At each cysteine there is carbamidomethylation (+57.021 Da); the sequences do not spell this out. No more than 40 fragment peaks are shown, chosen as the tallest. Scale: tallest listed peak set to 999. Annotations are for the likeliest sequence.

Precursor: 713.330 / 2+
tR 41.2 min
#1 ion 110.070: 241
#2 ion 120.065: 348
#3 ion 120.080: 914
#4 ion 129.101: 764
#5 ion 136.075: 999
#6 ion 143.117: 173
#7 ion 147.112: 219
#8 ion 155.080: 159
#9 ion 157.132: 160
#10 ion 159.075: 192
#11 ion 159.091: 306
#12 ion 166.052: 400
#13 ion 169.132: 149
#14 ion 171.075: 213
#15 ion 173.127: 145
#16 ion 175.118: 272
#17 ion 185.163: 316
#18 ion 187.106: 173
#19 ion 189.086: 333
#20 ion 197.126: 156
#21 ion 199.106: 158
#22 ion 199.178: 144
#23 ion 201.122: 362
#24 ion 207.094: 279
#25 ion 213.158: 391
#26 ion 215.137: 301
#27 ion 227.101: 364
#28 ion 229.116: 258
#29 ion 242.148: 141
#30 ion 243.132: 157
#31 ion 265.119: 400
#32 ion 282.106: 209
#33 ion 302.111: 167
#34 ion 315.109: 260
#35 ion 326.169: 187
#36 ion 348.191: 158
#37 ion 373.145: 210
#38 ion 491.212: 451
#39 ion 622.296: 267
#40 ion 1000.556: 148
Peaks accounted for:
| m/z | ion |
|---|---|
| 120.065 | y1 +T |
| 207.094 | y2 +S |
| 302.111 | b2 +WD |
| 373.145 | b3 +A |
| 189.086 | y2-H2O |
| 136.075 | immonium Y |
| 159.091 | immonium W |
Putative peptide: WDAVGAEYVVEST
Confidence: 35%
Could also be: something unlisted, probability 65%
Observed mass: 1424.645 Da

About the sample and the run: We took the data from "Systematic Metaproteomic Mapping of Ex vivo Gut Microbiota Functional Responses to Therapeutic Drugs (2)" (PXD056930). The peptides come from proteins digested with trypsin. How were the spectra acquired? On Orbitrap Exploris 480, using HCD.